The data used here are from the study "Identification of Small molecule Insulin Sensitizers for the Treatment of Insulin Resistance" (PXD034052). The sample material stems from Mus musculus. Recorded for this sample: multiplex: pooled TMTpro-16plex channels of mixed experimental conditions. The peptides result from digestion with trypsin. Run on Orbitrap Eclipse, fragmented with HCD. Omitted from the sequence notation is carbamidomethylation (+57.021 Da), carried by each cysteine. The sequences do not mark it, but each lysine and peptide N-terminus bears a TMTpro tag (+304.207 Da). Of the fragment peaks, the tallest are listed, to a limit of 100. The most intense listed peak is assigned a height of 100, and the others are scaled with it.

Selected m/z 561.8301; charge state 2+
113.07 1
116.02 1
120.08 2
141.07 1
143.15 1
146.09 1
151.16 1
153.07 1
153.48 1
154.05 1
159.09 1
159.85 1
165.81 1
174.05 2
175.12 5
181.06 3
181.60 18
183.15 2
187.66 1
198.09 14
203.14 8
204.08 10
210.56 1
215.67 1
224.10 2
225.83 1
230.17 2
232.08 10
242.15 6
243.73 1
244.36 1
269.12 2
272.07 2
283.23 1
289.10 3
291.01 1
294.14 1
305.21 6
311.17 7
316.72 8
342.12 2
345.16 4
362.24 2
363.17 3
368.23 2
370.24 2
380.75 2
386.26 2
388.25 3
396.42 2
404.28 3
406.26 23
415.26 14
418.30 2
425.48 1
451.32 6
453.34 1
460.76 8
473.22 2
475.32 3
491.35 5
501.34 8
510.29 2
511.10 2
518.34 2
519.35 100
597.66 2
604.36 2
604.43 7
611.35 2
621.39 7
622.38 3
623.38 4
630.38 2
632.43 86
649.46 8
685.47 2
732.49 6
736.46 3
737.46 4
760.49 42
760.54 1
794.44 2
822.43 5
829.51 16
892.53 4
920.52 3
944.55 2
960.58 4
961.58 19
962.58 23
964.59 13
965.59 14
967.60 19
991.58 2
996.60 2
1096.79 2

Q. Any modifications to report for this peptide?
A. No modification to report.

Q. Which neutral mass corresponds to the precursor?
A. The expression (m/z − 1.00728) × 2 evaluates to 1121.646 Da.

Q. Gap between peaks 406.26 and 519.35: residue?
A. The match is leucine or isoleucine (L/I): gap 113.09, residue mass 113.08.

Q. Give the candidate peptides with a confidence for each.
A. TILQCAL (confidence 99%)

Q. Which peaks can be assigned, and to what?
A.
203.14,y2
204.08,CA-CO internal
232.08,CA internal
242.15,LQ internal
289.10,QC internal
305.21,intact tag
345.16,y3-H2O
363.17,y3
406.26,b1
473.22,y4-H2O
491.35,a2
501.34,b2-H2O
519.35,b2
604.43,a3
632.43,b3
732.49,a4
760.49,b4
892.53,a5
920.52,b5